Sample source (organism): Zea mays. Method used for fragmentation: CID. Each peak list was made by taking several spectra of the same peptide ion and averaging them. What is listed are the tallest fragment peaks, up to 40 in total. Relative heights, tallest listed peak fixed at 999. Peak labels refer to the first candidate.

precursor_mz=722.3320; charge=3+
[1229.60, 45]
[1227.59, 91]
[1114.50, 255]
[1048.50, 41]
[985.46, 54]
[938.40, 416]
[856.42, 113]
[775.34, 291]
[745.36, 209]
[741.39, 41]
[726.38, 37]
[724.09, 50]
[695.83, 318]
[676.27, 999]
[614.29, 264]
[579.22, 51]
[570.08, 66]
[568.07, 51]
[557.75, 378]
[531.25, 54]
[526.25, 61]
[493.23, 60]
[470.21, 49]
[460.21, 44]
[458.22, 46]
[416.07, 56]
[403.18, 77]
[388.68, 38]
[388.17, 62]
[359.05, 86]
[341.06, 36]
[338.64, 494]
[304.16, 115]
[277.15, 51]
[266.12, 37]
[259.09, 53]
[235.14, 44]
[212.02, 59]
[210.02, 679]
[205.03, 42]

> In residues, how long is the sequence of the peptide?
It has 18 residues.

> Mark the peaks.
259.09 internal EE; 277.15 internal IY; 304.16 y2+; 338.64 y5++; 388.17 y6++; 388.68 y6++ M+1; 460.21 b4+; 493.23 b9++; 526.25 y8++; 531.25 b5+; 557.75 b10++; 579.22 y4+; 614.29 b11++; 676.27 y5+; 695.83 b12++; 741.39 b7+; 745.36 b13++; 775.34 y6+; 856.42 b8+; 938.40 y7+; 985.46 b9+; 1114.50 b10+; 1227.59 b11+

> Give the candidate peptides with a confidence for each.
SESRAPLDEEIYVPC[+57.0215]DER
Assignment confidence: 99%

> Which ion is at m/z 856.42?
The annotation at m/z 856.42 is b8+, which stands for the first 8 residues (SESRAPLD), charge 1+.

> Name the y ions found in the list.
y2, y4, y5, y6, y7 and y8.

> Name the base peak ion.
m/z 676.27 = y5+; the last 5 residues (PCDER), charge 1+.